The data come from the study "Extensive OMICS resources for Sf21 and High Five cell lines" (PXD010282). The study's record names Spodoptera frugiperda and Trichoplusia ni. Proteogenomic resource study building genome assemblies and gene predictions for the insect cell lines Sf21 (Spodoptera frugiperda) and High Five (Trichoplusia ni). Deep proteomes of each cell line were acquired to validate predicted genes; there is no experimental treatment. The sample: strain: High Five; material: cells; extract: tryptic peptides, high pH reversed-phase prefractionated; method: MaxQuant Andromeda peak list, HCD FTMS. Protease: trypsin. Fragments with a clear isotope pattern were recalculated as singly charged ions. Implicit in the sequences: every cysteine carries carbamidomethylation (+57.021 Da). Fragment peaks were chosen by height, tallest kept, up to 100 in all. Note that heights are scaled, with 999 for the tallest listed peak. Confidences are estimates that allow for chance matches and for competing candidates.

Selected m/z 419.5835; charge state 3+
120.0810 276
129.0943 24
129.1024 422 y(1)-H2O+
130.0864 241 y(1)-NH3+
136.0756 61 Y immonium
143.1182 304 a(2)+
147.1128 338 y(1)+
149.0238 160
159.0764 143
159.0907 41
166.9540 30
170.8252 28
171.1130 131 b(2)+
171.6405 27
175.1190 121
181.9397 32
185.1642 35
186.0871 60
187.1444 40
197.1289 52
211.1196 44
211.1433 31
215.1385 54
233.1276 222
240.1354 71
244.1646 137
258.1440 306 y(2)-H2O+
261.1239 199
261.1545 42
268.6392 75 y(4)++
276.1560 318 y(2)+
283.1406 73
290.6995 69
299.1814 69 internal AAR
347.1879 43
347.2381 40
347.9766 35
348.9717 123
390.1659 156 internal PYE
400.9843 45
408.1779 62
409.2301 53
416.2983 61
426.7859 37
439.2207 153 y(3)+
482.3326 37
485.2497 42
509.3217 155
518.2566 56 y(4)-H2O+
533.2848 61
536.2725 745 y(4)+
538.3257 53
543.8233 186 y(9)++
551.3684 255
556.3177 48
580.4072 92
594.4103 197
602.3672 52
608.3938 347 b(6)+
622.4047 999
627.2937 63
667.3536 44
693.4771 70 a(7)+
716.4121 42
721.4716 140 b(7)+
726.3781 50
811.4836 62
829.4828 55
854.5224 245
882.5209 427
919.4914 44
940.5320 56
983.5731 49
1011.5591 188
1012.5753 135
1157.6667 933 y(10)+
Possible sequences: {"VAARPLLPYEK": "99%"}
Mods: none | Chemical formula: C59H97N15O15 | Calculated mass: 1255.7289 Da | Matched intensity: 46% | Backbone bonds with an ion: 7 of 10 | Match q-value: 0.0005 | Observed mass: 1255.729 Da | Order not fixed by the main ion series: A3-L6